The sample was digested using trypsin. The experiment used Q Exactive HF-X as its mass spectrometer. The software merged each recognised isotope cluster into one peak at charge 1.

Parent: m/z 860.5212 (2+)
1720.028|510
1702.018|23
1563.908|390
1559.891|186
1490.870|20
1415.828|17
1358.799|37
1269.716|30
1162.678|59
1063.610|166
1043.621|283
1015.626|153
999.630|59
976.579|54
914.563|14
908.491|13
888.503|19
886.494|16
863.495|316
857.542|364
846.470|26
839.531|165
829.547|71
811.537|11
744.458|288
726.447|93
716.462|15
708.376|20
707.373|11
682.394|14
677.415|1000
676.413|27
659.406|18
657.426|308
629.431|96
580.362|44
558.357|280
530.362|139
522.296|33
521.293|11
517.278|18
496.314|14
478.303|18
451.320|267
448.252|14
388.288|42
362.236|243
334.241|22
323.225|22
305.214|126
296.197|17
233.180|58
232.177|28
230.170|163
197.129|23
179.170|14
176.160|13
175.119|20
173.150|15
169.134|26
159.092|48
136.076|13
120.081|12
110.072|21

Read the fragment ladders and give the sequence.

The precursor's neutral mass is 1719.028 Da, given m/z 860.5212 and charge 2+.

y-ion ladder, read starting at the C-terminus, from H2O plus a proton (19.018):
y1 451.320: +432.302 = K(+304.21)
y2 580.362: +129.042 = E
y3 677.415: +97.053 = P
y4 863.495: +186.080 = W
y5 976.579: +113.084 = L/I
y6 1063.610: +87.031 = S
y7 1162.678: +99.068 = V
y9 1358.799: +196.121 = tentatively P + V, order unknown
Step from the last y ion to MH+: 361.24 = G with the terminal +304.21

b-ion ladder, read starting at the N-terminus, from a single proton (1.007):
b1 362.236: +361.229 = G with the terminal +304.21
b3 558.357: +196.121 = tentatively P + V, order unknown
b4 657.426: +99.069 = V
b5 744.458: +87.032 = S
b6 857.542: +113.084 = L/I
b7 1043.621: +186.079 = W
b9 1269.716: +226.095 = tentatively E + P, order unknown
Between the last b ion and the whole peptide (MH+ - H2O): 432.31 = K(+304.21)

Partial sequence: (+304.21)-G[196.121]VSLWPEK(+304.21). L stands for leucine or isoleucine, which have the same mass.

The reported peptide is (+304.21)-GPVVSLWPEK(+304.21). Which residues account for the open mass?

196.121 = PV (calculated 196.121)
Peptide mass: 1719.022 Da (calculated).

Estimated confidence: confident
Fragment ions:
159.092	Imm-W
169.134	int(PV-CO)
197.129	int(PV)
296.197	int(PVV)
305.214	whole tag
334.241	a1
362.236	b1
451.320	y1
496.314	int(PVVSL)
530.362	a3
558.357	b3
580.362	y2
629.431	a4
657.426	b4
659.406	y3-H2O
677.415	y3
682.394	int(PVVSLW)
716.462	a5
726.447	b5-H2O
744.458	b5
829.547	a6
839.531	b6-H2O
846.470	y4-NH3
857.542	b6
863.495	y4
976.579	y5
1015.626	a7
1043.621	b7
1063.610	y6
1162.678	y7
1269.716	b9
1358.799	y9
1720.028	prec